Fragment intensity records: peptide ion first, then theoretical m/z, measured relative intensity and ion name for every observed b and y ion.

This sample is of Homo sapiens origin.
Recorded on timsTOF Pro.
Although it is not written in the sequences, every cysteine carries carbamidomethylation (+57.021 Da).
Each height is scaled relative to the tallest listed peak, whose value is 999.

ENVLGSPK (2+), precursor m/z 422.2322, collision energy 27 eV
244.166	999 (y2+);
331.198	333 (y3+);
388.219	539 (y4+);
501.303	636 (y5+);
600.299	618 (b6+);
600.372	829 (y6+)

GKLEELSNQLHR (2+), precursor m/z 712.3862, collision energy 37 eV
299.208	377 (b3+);
312.178	910 (y2+);
428.250	755 (b4+);
553.320	918 (y4+);
557.293	533 (b5+);
667.363	873 (y5+);
670.377	481 (b6+);
754.395	999 (y6+);
757.409	607 (b7+);
867.480	733 (y7+);
871.452	621 (b8+);
996.522	599 (y8+);
1125.565	755 (y9+);
1238.649	674 (y10+)

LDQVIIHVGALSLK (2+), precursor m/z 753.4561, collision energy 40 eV
347.229	420 (y3+);
357.177	404 (b3+);
456.245	223 (b4+);
460.313	553 (y4+);
569.329	786 (b5+);
588.372	356 (y6+);
682.413	128 (b6+);
687.440	266 (y7+);
819.472	436 (b7+);
824.499	393 (y8+);
918.541	425 (b8+);
937.583	999 (y9+);
1046.599	223 (b10+);
1050.667	547 (y10+);
1149.735	457 (y11+);
1159.683	313 (b11+);
1246.715	106 (b12+);
1359.799	260 (b13+)

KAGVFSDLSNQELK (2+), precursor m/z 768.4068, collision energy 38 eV
260.197	596 (y2+);
356.229	769 (b4+);
503.298	999 (b5+);
517.298	552 (y4+);
590.330	267 (b6+);
631.341	310 (y5+);
705.357	527 (b7+);
718.373	534 (y6+);
818.441	472 (b8+);
831.457	515 (y7+);
905.473	478 (b9+);
946.484	800 (y8+);
1019.516	348 (b10+);
1033.516	912 (y9+);
1147.574	329 (b11+);
1180.584	372 (y10+);
1276.617	832 (b12+);
1279.653	577 (y11+);
1389.701	348 (b13+);
1407.711	292 (y13+)

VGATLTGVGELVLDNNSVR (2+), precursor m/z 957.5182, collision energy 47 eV
329.182	999 (b4+);
475.262	235 (y4+);
543.314	455 (b6+);
589.305	205 (y5+);
600.335	195 (b7+);
699.404	220 (b8+);
704.332	579 (y6+);
756.425	500 (b9+);
817.416	310 (y7+);
916.485	485 (y8+);
998.552	45 (b11+);
1029.569	220 (y9+);
1097.620	310 (b12+);
1158.611	405 (y10+);
1215.633	265 (y11+);
1314.701	285 (y12+);
1371.723	524 (y13+);
1472.770	335 (y14+)

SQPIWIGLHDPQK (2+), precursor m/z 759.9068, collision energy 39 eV
216.098	167 (b2+);
275.171	87 (y2+);
313.151	247 (b3+);
372.224	306 (y3+);
426.235	243 (b4+);
487.251	207 (y4+);
612.314	129 (b5+);
624.310	349 (y5+);
725.398	72 (b6+);
737.394	237 (y6+);
782.420	134 (b7+);
794.416	999 (y7+);
895.504	105 (b8+);
907.500	557 (y8+);
1032.562	65 (b9+);
1093.579	259 (y9+);
1147.589	86 (b10+);
1206.663	120 (y10+);
1303.716	440 (y11+)

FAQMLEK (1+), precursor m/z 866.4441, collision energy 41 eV
276.155	520 (y2+);
347.171	423 (b3+);
389.239	398 (y3+);
478.212	107 (b4+);
520.280	331 (y4+);
591.296	999 (b5+);
648.339	285 (y5+);
719.376	392 (y6+);
720.339	423 (b6+)

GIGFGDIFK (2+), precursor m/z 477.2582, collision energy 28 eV
294.181	531 (y2+);
522.292	56 (y4+);
579.314	446 (y5+);
726.382	564 (y6+);
783.404	999 (y7+)

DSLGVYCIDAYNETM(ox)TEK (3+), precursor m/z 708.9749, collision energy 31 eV
316.150	922 (b3+);
754.329	541 (y6+);
876.876	821 (y14++);
905.387	999 (y15++);
961.929	516 (y16++)

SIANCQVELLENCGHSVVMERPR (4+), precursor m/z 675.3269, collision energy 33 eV
386.203	308 (b4+);
428.273	533 (y3+);
546.234	999 (b5+);
555.795	946 (y9++);
557.315	413 (y4+);
584.306	616 (y10++);
664.322	856 (y11++);
688.356	150 (y5+);
721.343	533 (y12++);
785.864	939 (y13++);
842.406	390 (y14++);
886.493	466 (y7+);
898.948	721 (y15++);
902.404	631 (b8+);
963.470	676 (y16++);
973.525	270 (y8+);
1013.004	406 (y17++);
1167.605	376 (y10+);
1570.721	871 (y13+)

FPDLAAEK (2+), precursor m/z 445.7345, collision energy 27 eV
347.193	659 (y3+);
360.155	716 (b3+);
418.230	952 (y4+);
531.314	905 (y5+);
544.277	254 (b5+);
615.314	999 (b6+);
646.341	923 (y6+);
743.393	990 (y7+);
744.356	528 (b7+)

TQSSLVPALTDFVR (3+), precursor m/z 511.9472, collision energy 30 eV
421.256	559 (y3+);
536.283	619 (y4+);
609.348	999 (y11++);
616.330	949 (b6+);
637.330	799 (y5+);
750.414	679 (y6+);
784.420	260 (b8+);
821.452	290 (y7+);
918.504	649 (y8+)

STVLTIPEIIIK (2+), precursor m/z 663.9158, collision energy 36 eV
373.281	566 (y3+);
401.239	448 (b4+);
486.365	566 (y4+);
502.287	393 (b5+);
712.460	999 (y6+);
825.544	708 (y7+);
926.592	834 (y8+);
1039.676	511 (y9+);
1138.745	653 (y10+)

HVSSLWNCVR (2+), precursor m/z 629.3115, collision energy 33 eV
237.135	929 (b2+);
434.218	487 (y3+);
548.261	493 (y4+);
734.340	685 (y5+);
847.424	717 (y6+);
934.456	442 (y7+);
984.436	186 (b8+);
1021.488	999 (y8+);
1120.557	621 (y9+)